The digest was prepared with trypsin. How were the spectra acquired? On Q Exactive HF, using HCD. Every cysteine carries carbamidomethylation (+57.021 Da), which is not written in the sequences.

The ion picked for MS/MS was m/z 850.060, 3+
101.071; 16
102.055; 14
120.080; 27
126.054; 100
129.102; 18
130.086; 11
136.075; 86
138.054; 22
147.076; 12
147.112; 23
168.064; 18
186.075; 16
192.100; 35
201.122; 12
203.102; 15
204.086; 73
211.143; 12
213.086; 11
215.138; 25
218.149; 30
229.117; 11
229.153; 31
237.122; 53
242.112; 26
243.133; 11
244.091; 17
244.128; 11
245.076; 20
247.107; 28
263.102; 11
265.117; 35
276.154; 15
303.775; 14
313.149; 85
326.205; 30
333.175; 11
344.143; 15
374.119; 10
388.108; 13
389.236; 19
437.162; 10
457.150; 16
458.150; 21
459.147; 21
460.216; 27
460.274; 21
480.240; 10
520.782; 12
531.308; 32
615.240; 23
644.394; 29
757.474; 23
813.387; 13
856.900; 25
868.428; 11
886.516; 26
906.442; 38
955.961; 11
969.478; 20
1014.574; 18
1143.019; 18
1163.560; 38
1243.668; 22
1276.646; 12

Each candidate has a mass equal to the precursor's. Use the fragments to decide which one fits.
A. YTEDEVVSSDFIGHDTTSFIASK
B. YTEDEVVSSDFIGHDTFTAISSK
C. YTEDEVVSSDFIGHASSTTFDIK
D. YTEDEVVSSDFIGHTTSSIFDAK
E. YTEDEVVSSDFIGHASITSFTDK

D
Counting the matched b and y ions gives 9 for A, 9 for B, 9 for C, 13 for D and 9 for E.

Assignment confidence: 99%
Assignments: {"102.055": "immonium E", "120.080": "immonium F", "129.102": "y1-18", "130.086": "y1-17", "136.075": "immonium Y", "147.112": "y1", "201.122": "y2-17", "218.149": "y2", "237.122": "a2", "247.107": "b2-18", "265.117": "b2", "333.175": "y3", "344.143": "internal-DEV", "374.119": "internal-EDE", "437.162": "internal-SSDF", "480.240": "y4", "813.387": "y15^2+", "856.900": "y16^2+", "868.428": "y8", "906.442": "y17^2+", "955.961": "y18^2+", "969.478": "y9", "1163.560": "y11", "1276.646": "y12"}